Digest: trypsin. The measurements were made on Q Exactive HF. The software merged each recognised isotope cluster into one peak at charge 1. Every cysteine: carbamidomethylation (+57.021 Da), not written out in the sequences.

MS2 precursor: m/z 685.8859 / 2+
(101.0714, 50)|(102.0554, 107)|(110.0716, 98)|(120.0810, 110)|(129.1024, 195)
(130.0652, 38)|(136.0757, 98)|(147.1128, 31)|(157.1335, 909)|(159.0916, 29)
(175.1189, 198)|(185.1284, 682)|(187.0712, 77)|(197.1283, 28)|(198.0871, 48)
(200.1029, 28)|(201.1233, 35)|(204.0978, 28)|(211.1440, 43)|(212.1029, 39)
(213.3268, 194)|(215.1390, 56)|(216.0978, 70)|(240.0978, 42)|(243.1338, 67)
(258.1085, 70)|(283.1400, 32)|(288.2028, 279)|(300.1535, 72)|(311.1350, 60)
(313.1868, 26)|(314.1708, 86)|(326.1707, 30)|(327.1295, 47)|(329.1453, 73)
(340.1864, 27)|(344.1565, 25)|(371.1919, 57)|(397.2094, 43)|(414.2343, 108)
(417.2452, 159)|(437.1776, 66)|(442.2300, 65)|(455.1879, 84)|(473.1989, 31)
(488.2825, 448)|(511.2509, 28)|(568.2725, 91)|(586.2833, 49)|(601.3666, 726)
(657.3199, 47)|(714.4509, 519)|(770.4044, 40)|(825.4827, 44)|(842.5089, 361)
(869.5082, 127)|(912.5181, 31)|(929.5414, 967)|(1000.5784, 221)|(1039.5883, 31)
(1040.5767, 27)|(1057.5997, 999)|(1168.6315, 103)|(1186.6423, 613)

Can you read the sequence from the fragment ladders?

From precursor m/z 685.8859 and charge 2+, the neutral mass comes to 1369.757 Da.

y series, read from the C-terminus, starting from water plus a proton (19.018):
y1 175.1189: +156.1011 = R
y2 288.2028: +113.0839 = L/I
y3 417.2452: +129.0424 = E
y4 488.2825: +71.0373 = A
y5 601.3666: +113.0841 = L/I
y6 714.4509: +113.0843 = L/I
y7 842.5089: +128.0580 = Q
y8 929.5414: +87.0325 = S
y9 1000.5784: +71.0370 = A
y10 1057.5997: +57.0213 = G
y11 1186.6423: +129.0426 = maybe E
From: last y ion; to: whole peptide (MH+); difference: 184.12 = possibly A + L/I

From a start of one proton (1.007), the b ions read from the N-terminal end:
b2 185.1284: +184.1211 = possibly A + L/I
b3 314.1708: +129.0424 = maybe E
b4 371.1919: +57.0211 = G
b5 442.2300: +71.0381 = A
b7 657.3199: +215.0899 = possibly N + T, or Q + S
b8 770.4044: +113.0845 = L/I

Combined: [184.1211 Da][129.0424 Da]GASQLLAELR. These steps give only the mass of each gap. Read L as L or I.

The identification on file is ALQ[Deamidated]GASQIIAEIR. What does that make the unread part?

184.1211 Da is AL, whose residues add up to 184.121.
129.0424 Da is Q[Deamidated], whose residues add up to 129.043.
Peptide mass: 1369.757 Da (calculated).

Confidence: almost certain
Marked peaks:
* 101.0714 = imm. Q
* 102.0554 = imm. E
* 157.1335 = a2+
* 175.1189 = y1+
* 185.1284 = b2+
* 187.0712 = int. Q[Deamidated]G
* 198.0871 = int. SQ-H2O
* 215.1390 = int. LQ[Deamidated]-CO
* 216.0978 = int. SQ
* 243.1338 = int. LQ[Deamidated]
* 258.1085 = int. Q[Deamidated]GA
* 288.2028 = y2+
* 300.1535 = int. LQ[Deamidated]G
* 314.1708 = b3+
* 344.1565 = int. GASQ
* 371.1919 = b4+
* 414.2343 = a5+
* 417.2452 = y3+
* 442.2300 = b5+
* 488.2825 = y4+
* 511.2509 = b6-H2O+
* 601.3666 = y5+
* 657.3199 = b7+
* 714.4509 = y6+
* 770.4044 = b8+
* 825.4827 = y7-NH3+
* 842.5089 = y7+
* 912.5181 = y8-NH3+
* 929.5414 = y8+
* 1000.5784 = y9+
* 1039.5883 = y10-H2O+
* 1040.5767 = y10-NH3+
* 1057.5997 = y10+
* 1168.6315 = y11-H2O+
* 1186.6423 = y11+